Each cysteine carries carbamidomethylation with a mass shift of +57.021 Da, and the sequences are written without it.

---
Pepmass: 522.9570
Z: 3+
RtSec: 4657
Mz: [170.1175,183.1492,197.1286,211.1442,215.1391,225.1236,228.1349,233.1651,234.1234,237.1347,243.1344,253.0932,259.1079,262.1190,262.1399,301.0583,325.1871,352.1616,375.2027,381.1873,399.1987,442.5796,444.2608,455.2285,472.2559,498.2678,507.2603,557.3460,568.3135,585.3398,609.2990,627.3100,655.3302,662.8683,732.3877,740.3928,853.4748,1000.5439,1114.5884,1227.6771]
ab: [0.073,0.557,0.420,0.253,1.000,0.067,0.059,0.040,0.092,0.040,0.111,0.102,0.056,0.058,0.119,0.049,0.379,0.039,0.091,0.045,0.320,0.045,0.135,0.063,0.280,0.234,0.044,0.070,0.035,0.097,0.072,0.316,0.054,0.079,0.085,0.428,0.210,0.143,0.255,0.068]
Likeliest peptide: EIPLNFLLEVHDK (confidence 99%)
Mods: none
Molecular formula: C73H115N17O21
Calculated monoisotopic mass: 1565.8453 Da
Precursor error: +2.4 ppm
Bond coverage: 10 of 12
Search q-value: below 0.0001
Species: Entamoeba histolytica
Neutral mass: 1565.849 Da
Order not shown by the fragments: E1-I2, D12-K13
Peak labels:
183.1492	int(IP-CO)
211.1442	int(IP)
215.1391	a2
225.1236	b2-H2O
228.1349	int(LN)
234.1234	int(NF-CO)
237.1347	int(VH)
243.1344	b2
253.0932	int(HD)
262.1190	int(NF)
262.1399	y2
325.1871	int(PLN)
352.1616	int(VHD)
375.2027	int(LNF)
381.1873	y3-H2O
399.1987	y3
472.2559	int(PLNF)
498.2678	y4
585.3398	int(PLNFL)
609.2990	y5-H2O
627.3100	y5
662.8683	y11++
740.3928	y6
853.4748	y7
1000.5439	y8
1114.5884	y9
1227.6771	y10

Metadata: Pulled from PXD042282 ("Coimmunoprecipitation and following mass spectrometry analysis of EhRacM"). Sample origin: Entamoeba histolytica HM-1:IMSS. Experimental condition: strain: HM-1:IMSS; material: trophozoites; genotype: HA-EhRacM overexpression; treatment: DSP crosslinking; medium: BIS medium; extract: anti-HA co-immunoprecipitation eluate. Protease used: trypsin. These spectra were measured on Orbitrap Fusion Lumos.